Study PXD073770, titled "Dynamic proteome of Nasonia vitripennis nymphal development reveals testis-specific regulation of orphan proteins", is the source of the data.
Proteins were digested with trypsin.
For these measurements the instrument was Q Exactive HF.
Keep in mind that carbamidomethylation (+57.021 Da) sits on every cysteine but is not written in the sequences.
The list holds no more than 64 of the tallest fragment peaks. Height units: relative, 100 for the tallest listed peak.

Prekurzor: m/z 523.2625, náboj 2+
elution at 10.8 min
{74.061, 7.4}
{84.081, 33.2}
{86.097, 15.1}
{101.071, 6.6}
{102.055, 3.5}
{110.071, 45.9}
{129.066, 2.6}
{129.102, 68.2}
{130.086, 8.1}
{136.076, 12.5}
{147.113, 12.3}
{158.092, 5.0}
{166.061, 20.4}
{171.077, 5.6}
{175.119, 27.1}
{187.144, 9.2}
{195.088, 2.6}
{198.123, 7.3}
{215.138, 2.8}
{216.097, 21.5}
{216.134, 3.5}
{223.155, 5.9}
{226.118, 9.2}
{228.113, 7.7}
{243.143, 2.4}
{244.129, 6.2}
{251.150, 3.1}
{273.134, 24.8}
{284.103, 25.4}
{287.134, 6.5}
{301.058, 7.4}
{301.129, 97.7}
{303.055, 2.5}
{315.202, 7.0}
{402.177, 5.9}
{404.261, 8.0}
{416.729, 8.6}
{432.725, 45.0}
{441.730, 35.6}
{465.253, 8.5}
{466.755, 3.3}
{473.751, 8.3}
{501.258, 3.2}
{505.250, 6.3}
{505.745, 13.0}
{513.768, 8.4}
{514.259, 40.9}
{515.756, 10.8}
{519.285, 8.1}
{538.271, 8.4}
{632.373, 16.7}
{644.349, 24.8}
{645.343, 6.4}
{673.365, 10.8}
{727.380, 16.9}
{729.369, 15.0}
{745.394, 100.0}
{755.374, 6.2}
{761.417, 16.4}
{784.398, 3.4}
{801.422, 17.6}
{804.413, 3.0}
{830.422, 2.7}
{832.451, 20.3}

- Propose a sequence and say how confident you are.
  YHTQNNLR (0.95)

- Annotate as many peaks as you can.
  y1 175.119, y5 644.349, y6 745.394, y7^2 441.730, b2 301.129, b3 402.177, y1-17 158.092, y6-18 727.380, y7-18^2 432.725, a2 273.134, prec-18^2 514.259, imm T 74.061, imm L/I 86.097, imm Q 101.071, imm H 110.071, imm Y 136.076

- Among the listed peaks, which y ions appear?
  y1, y5, y6 and y7.